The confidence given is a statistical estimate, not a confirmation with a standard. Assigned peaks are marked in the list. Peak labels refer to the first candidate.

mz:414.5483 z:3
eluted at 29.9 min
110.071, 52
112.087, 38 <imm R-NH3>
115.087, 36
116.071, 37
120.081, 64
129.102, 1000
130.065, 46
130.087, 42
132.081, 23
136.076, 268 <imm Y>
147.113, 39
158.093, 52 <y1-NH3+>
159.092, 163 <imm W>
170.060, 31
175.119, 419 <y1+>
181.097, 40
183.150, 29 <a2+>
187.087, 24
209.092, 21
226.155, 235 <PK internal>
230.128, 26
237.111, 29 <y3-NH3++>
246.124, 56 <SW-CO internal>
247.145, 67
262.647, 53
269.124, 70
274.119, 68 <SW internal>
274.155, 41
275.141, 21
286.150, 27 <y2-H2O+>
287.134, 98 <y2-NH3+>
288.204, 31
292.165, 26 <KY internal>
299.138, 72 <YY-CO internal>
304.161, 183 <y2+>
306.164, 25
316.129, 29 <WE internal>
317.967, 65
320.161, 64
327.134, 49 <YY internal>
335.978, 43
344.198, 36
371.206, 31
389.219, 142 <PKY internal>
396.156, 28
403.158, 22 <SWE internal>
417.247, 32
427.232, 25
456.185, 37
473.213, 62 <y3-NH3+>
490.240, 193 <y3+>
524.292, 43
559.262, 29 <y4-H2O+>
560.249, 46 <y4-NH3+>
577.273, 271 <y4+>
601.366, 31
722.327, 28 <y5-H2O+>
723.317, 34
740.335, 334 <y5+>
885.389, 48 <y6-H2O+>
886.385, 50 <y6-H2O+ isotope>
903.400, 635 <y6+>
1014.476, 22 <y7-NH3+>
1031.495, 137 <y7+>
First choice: LPKYYSWER [99%]
Chemical formula: C60H84N14O15 | Calculated mass: 1240.6241 Da | Mass error: -0.8 ppm | Intensity explained: 63% | Residues the ladder does not order: L1-P2

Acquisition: Conditions of this sample: run type: standard. The data were collected using HCD fragmentation. No biological sample was used; the peptides were synthesised.